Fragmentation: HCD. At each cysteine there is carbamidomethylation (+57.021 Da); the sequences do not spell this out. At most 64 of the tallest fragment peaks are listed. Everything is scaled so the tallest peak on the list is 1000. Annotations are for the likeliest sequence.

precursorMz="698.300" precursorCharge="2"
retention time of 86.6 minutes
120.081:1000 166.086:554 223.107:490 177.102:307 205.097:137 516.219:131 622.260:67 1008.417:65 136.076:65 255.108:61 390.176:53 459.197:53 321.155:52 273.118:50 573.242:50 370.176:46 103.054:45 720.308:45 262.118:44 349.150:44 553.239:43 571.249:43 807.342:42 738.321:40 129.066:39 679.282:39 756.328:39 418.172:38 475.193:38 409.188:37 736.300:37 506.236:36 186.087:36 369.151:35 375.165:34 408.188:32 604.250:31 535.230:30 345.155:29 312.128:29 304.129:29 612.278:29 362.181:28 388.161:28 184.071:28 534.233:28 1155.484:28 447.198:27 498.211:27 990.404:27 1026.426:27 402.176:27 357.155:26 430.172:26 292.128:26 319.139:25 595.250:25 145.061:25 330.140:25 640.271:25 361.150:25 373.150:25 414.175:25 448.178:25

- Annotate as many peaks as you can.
  120.081: imm F; 129.066: b2; 136.076: imm Y; 145.061: internal GS; 166.086: y1; 186.087: b3; 205.097: y2-H2O; 223.107: y2; 255.108: b4-H2O; 262.118: internal GFG; 273.118: b4; 292.128: internal SGF; 319.139: internal GFGG; 349.150: internal GSGF; 370.176: y3; 409.188: y4-H2O; 418.172: b5-H2O; 475.193: b6-H2O; 553.239: y6-H2O; 571.249: y6; 612.278: a7; 622.260: b7-H2O; 640.271: b7; 679.282: b8-H2O; 736.300: b9-H2O; 738.321: y9-H2O; 756.328: y9; 807.342: b10-H2O; 1008.417: b13-H2O; 1026.426: b13; 1155.484: b14-H2O

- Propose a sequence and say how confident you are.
  AGGSYGFGGAGSGFGF
Probability correct: 0.99

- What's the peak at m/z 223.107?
  m/z: 223.107 | Ion: y2 | Description: the last 2 residues (GF), charge 1+

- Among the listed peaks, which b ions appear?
  b2, b3, b4, b7 and b13.

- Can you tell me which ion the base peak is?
  Peak m/z 120.081 -> imm F: the immonium ion of phenylalanine.

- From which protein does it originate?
  Keratin, type II cytoskeletal 6A (KRT6A, P02538), residues 87 to 102; it is shared, with other genes numbering 2.